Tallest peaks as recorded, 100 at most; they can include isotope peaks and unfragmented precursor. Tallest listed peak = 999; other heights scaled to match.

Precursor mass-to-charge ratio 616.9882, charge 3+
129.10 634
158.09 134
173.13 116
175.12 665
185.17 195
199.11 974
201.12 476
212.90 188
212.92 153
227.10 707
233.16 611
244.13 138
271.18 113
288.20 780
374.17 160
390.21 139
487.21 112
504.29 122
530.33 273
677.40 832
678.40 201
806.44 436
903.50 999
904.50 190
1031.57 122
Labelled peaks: 175.12: y1 +R | 288.20: y2 +L | 530.33: y4 +LE | 677.40: y5 +F | 806.44: y6 +E | 903.50: y7 +P | 504.29: b4 | 158.09: y1-NH3 | 271.18: y2-NH3 | 244.13: b4-NH3++ | 233.16: a2 | 199.11: PE-CO internal | 227.10: PE internal | 374.17: PEF internal | 487.21: KDQD internal | 678.40: y5 iso1 | 904.50: y7 iso1
Sequence: FIKDQDAGAPEFLELR (high); FIADQDKGAPEFLELR (very low)
Different peptides fit this precursor.
Formula: C84H129N21O26
Calculated mass: 1847.9418 Da
Matched intensity: 79%
Neutral mass: 1847.943 Da
Residues the ladder does not order: F1-D4, Q5-A9, L13-E14

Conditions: The enzyme used for digestion was trypsin. Instrument of acquisition: Q Exactive HF.